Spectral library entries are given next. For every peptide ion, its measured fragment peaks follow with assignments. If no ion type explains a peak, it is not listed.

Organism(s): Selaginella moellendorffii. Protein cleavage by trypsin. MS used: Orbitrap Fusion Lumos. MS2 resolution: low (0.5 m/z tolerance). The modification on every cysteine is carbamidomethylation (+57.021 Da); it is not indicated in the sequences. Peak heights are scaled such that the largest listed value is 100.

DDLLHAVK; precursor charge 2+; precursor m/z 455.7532
147.2 5 y1
231.2 6 b2
316.2 5 a3
317.3 17 y3
340.9 41 y6 2+
344.2 21 b3
398.6 64 y7 2+
447.0 100 precursor-H2O 2+
567.5 61 y5
568.5 19 y5 isotope
594.3 15 b5
665.5 14 b6
666.5 7 b6 isotope
680.7 23 y6
681.6 11 y6 isotope
764.6 41 b7
765.5 13 b7 isotope
Match probability: 99%

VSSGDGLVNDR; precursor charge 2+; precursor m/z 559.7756
404.3 28 y3
405.3 6 y3 isotope
446.4 17 b5
466.9 33 y9 2+
503.3 58 y4 or b6
510.6 23 y10 2+
551.0 100 precursor-H2O 2+
616.5 18 y5 or b7
655.6 8 y6-H2O
673.5 30 y6
674.5 14 y6 isotope
697.5 5 b8-H2O
715.5 14 b8
716.5 5 b8 isotope
788.6 10 y7
789.5 3 y7 isotope
845.6 17 y8
846.6 8 y8 isotope
914.6 4 y9-H2O
932.6 50 y9
933.6 19 y9 isotope
944.7 4 b10
1019.7 10 y10
1020.7 4 y10 isotope
Match probability: 99%

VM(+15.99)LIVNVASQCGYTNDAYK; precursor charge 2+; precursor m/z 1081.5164
473.4 17 b4
711.5 12 y6
785.7 27 b7
856.8 12 b8
902.3 100 y16 2+
931.7 17 y8
932.7 12 y8 isotope
1091.7 19 y9
1092.6 11 y9 isotope
1219.7 23 y10
1220.8 12 y10 isotope
1231.9 12 b11
1306.8 55 y11
1307.9 44 y11 isotope
1377.9 72 y12
1378.9 49 y12 isotope
1452.1 9 b13
1477.0 16 y13
1478.1 13 y13 isotope
1591.0 38 y14
1592.1 26 y14 isotope
1690.0 27 y15
1691.1 16 y15 isotope
Match probability: 99%

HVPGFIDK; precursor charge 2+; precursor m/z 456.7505
209.2 13 a2
237.1 24 b2
447.9 9 precursor-H2O 2+
651.5 2 b6
652.6 1 b6 isotope
676.5 100 y6
677.5 33 y6 isotope
766.5 3 b7
Match probability: 99%

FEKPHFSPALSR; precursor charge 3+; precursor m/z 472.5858
249.2 19 a2
272.3 36 y5 2+
277.1 21 b2
315.9 7 y6 2+
320.5 7 b5 2+
393.9 36 b6 2+
437.5 99 b7 2+
446.4 14 y4
449.0 7 y8-H2O 2+
457.7 6 y8 2+
466.6 70 precursor-H2O 3+
506.6 27 y9 2+
521.7 9 b9 2+
543.5 100 y5
544.4 33 y5 isotope
570.6 63 y10 2+
630.5 46 y6
631.5 15 y6 isotope
635.1 30 y11 2+
639.5 29 b5
640.5 8 b5 isotope
777.6 11 y7
Match probability: 99%